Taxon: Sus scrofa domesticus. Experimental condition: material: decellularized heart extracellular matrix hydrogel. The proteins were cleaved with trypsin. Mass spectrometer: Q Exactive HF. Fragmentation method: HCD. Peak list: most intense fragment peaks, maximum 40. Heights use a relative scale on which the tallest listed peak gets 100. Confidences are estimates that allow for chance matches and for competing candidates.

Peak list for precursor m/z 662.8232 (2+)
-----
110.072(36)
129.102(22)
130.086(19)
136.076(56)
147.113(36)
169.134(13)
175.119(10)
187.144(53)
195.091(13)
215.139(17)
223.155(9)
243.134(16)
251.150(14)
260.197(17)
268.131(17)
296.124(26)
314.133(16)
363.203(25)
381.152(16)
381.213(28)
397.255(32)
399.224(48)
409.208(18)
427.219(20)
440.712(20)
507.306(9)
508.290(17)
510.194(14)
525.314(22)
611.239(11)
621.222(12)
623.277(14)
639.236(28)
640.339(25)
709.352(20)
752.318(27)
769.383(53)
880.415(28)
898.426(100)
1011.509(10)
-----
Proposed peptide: [-17.0265]-QTTIEEDQHIK (very strong)
Mods: cyclisation to pyroglutamate on the N-terminus
Molecular formula: C56H89N15O22
Monoisotopic mass: 1323.6307 Da
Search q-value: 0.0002
Neutral mass: 1323.632 Da
Stretches of unproven order: Q1-T3
Peak identities:
imm(H): 110.072
y1-H2O: 129.102
y1-NH3: 130.086
y1: 147.113
int. TI-CO: 187.144
int. TI: 215.139
int. HI-CO: 223.155
int. IE: 243.134
int. HI: 251.150
y2: 260.197
b3-H2O: 296.124
b3: 314.133
int. DQH: 381.152
y3: 397.255
a4: 399.224
b4-H2O: 409.208
b4: 427.219
y7-H2O++: 440.712
y4-H2O: 507.306
y4-NH3: 508.290
int. EDQH: 510.194
y4: 525.314
y5: 640.339
y6: 769.383
y7-H2O: 880.415
y7: 898.426
y8: 1011.509